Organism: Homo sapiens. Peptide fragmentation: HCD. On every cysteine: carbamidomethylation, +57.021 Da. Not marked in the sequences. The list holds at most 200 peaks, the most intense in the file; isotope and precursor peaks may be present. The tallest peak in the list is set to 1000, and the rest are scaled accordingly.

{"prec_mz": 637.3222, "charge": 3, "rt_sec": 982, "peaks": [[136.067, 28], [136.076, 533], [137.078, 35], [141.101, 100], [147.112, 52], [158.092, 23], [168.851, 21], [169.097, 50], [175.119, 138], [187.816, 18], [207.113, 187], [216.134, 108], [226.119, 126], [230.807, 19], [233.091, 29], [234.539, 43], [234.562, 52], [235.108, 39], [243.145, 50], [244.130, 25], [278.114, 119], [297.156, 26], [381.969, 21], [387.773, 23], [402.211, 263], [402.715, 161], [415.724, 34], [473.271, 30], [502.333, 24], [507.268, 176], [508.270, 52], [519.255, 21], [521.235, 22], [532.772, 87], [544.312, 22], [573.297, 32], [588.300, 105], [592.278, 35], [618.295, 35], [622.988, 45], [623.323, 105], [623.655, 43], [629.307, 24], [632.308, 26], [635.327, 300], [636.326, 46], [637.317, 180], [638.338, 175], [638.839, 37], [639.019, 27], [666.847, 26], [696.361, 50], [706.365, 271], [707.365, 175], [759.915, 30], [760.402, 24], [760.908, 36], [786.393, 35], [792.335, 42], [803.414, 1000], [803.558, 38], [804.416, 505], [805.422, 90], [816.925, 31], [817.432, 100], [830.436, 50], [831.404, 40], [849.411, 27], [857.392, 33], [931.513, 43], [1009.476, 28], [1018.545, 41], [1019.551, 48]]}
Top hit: [Carbamyl]-AYNKDKESKPAQGQFR [firm]
Intensity explained: 68% | Protein: Collagen alpha-1(XIV) chain (COL14A1, Q05707) | Protein positions: 101-116
Matched peaks: 803.414 -> y7 | 136.076 -> Y immonium | 804.416 -> y7 isotope | 635.327 -> y5 | 706.365 -> y6 | 402.211 -> y7 2+ | 507.268 -> y4 | 707.365 -> y6 isotope | 402.715 -> y7 2+ isotope | 175.119 -> y1 | 278.114 -> b2 | 216.134 -> int SK | 141.101 -> int PA-CO | 805.422 -> y7 2nd isotope | 508.270 -> y4 isotope | 169.097 -> int PA | 243.145 -> int NK | 1019.551 -> y9 isotope | 636.326 -> y5 isotope | 931.513 -> y8 | 1018.545 -> y9 | 618.295 -> y5-NH3 | 786.393 -> y7-NH3 | 137.078 -> Y immonium isotope | 816.925 -> y14 2+ | 473.271 -> int KESK | 297.156 -> int PAQ | 244.130 -> int KD | 629.307 -> int PAQGQF | 158.092 -> y1-NH3 | 521.235 -> int YNKD